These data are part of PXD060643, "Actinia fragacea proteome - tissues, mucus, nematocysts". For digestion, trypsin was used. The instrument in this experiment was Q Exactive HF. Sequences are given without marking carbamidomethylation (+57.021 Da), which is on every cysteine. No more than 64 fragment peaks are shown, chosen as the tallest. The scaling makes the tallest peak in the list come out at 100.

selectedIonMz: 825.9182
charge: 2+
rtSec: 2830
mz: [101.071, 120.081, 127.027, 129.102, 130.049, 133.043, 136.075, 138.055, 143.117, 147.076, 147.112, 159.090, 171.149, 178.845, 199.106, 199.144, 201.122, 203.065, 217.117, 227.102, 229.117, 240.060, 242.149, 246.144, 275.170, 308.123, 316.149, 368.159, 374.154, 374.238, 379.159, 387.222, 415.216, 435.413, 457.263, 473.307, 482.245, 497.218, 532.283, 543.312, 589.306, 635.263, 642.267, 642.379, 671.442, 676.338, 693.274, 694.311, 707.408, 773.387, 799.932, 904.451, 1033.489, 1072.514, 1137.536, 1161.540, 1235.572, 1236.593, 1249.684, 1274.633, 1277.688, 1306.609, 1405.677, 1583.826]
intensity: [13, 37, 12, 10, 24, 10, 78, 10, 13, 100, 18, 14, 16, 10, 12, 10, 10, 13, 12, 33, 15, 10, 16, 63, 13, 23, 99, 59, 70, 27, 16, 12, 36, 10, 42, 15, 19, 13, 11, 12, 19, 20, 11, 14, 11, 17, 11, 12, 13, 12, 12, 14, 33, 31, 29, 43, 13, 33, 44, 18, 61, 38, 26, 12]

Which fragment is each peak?
- y1 +K, 147.11
- y2 +Q, 275.17
- y3 +V, 374.24
- y4 +V, 473.31
- y6 +YA, 707.41
- y10, 1137.54
- b2 +SD, 203.07
- b3 +I, 316.15
- b4 +V, 415.22
- y1-H2O, 129.10
- y14-H2O²⁺, 773.39
- a4, 387.22
- imm Q, 101.07
- imm Y, 136.08

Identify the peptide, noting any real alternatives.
{"SDIVVEDADYAVVQK": 0.99}

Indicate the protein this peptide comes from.
Uncharacterized protein LOC116288233 isoform X1 (LOC116288233, A0A6P8H3C0, Actinia tenebrosa), residues 595 to 609.

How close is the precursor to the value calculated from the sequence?
That is an error of +4.2 ppm, since the calculated m/z is 825.9147.

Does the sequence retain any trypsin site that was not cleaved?
None were missed.

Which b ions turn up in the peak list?
b2, b3 and b4.